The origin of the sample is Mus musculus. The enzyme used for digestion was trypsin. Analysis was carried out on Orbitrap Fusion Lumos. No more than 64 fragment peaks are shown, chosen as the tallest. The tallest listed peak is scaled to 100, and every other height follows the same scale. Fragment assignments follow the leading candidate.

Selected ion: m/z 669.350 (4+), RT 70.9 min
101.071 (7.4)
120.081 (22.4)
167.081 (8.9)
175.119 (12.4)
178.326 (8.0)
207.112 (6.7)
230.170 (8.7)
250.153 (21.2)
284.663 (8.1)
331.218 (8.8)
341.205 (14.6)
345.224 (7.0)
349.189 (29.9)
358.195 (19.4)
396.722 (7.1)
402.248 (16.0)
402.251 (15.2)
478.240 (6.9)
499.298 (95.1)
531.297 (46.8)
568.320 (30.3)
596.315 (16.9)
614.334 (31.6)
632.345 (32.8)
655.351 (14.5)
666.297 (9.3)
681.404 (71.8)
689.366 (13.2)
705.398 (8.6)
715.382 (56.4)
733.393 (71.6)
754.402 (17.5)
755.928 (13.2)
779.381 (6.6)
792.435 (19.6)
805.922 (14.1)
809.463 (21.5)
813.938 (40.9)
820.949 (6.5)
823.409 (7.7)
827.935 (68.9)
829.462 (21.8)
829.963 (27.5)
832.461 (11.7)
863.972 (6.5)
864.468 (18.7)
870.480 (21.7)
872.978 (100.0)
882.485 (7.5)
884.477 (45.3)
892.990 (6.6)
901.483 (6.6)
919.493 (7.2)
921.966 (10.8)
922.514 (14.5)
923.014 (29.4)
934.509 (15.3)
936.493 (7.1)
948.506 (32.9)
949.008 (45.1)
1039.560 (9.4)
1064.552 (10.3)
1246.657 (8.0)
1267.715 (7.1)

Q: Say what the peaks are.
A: 175.119 [y1 +R] | 345.224 [y3 +GL] | 402.248 [y4 +G] | 499.298 [y5 +P] | 250.153 [y5(2+)] | 666.297 [y6 +S(ph)] | 779.381 [y7 +L] | 921.966 [y16(2+)] | 331.218 [b1 +(tmt)-T] | 402.251 [b2 +A] | 531.297 [b3 +E] | 632.345 [b4 +T] | 733.393 [b5 +T] | 832.461 [b6 +V] | 919.493 [b7 +S] | 655.351 [b10(2+) +FSR] | 754.402 [b12(2+) +PT] | 827.935 [b13(2+) +F] | 884.477 [b14(2+) +L] | 948.506 [b15(2+) +Q] | 568.320 [y6-H3PO4] | 284.663 [y6-H3PO4(2+)] | 681.404 [y7-H3PO4] | 341.205 [y7-H3PO4(2+)] | 809.463 [y8-H3PO4] | 1267.715 [y12-H3PO4] | 755.928 [y14-H3PO4(2+)] | 829.462 [y15-H3PO4(2+)] | 872.978 [y16-H3PO4(2+)] | 922.514 [y17-H3PO4(2+)] | 614.334 [b4-H2O] | 901.483 [b7-H2O] | 1039.560 [b17-H3PO4(2+)] | 705.398 [a5] | 478.240 [internal SFSR] | 101.071 [immonium Q] | 120.081 [immonium F] | 230.170 [intact tag] | 829.963 [y15-H3PO4(2+) isotope] | 923.014 [y17-H3PO4(2+) isotope] | 949.008 [b15(2+) isotope]

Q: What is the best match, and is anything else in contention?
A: (tmt)-TAETTVSFSRPTFLQLS(ph)PGGLR, high, 99%

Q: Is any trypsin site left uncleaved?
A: It has none.